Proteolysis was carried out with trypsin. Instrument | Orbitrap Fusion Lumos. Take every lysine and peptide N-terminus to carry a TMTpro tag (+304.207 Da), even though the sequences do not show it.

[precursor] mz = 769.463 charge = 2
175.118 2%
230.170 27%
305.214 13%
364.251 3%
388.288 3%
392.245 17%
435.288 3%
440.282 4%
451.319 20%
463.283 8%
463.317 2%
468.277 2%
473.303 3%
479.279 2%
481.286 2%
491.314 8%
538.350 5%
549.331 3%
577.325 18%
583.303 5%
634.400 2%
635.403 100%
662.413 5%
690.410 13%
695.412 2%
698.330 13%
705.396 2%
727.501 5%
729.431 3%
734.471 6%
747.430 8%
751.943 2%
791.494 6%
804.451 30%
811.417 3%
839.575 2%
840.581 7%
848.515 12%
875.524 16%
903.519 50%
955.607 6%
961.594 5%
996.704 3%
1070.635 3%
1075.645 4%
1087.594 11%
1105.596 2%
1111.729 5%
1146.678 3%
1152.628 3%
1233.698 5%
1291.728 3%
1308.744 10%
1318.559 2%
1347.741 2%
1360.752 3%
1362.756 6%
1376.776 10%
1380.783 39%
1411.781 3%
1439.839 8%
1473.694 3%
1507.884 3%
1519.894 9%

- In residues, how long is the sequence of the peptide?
  10 residues.

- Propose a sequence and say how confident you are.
  SANLGGVPSK
Probability correct: 99%

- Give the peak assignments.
  635.403  y3
903.519  b7
804.451  b6
451.319  y1
577.325  b3
392.245  b1
875.524  a7
690.410  b4
305.214  cleaved tag
848.515  y6
1087.594  b9
747.430  b5
463.283  b2
734.471  y4
791.494  y5
538.350  y2
961.594  y7
662.413  a4
1075.645  y8
549.331  a3
1146.678  y9
364.251  a1
435.288  a2

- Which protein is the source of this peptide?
  Thioredoxin reductase-like selenoprotein T (Selenot, P62342), residues 20 to 29.

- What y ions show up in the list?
  y1, y2, y3, y4, y5, y6, y7, y8 and y9.

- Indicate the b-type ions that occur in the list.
  b1, b2, b3, b4, b5, b6, b7 and b9.